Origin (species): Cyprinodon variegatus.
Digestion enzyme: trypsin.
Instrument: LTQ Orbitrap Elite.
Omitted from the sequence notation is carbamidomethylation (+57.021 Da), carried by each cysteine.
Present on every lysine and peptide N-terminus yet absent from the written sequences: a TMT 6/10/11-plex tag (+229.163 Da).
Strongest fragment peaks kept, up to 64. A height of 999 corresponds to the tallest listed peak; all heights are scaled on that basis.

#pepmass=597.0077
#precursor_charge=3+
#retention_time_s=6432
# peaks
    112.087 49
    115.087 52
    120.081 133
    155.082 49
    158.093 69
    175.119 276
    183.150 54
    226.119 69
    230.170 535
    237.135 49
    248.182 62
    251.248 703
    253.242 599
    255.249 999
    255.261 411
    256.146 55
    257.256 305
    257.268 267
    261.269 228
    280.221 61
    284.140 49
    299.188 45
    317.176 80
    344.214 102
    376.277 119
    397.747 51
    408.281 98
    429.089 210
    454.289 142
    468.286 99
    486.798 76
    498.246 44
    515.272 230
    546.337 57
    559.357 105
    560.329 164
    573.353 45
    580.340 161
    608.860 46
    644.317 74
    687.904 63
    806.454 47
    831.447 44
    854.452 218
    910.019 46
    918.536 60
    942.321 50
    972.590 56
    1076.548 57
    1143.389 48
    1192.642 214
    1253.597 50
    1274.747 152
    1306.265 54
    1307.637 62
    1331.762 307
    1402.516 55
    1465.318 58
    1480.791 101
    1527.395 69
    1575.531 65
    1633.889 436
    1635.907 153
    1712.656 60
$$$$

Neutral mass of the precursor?
It is 1788.001 Da, since (m/z − 1.00728) × 3 gives that value.

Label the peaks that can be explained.
230.170 whole tag; 1331.762 b11; 175.119 y1; 515.272 y4; 854.452 y7; 1192.642 y10; 580.340 b4-NH3; 1274.747 b10; 344.214 b2; 468.286 b7++; 644.317 y5; 158.093 y1-NH3; 918.536 b7-NH3; 112.087 R-NH3 immonium; 573.353 b9++; 299.188 b4++; 498.246 y4-NH3

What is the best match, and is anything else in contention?
1) GGPRPQLPIEGPWR | very strong

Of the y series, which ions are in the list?
y1, y4, y5, y7 and y10.

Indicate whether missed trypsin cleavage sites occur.
Zero.

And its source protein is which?
Selenoprotein J (A0A3Q2CHN5), residues 114 to 127.

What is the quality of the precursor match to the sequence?
m/z (calc) = 597.0072; error = +0.8 ppm.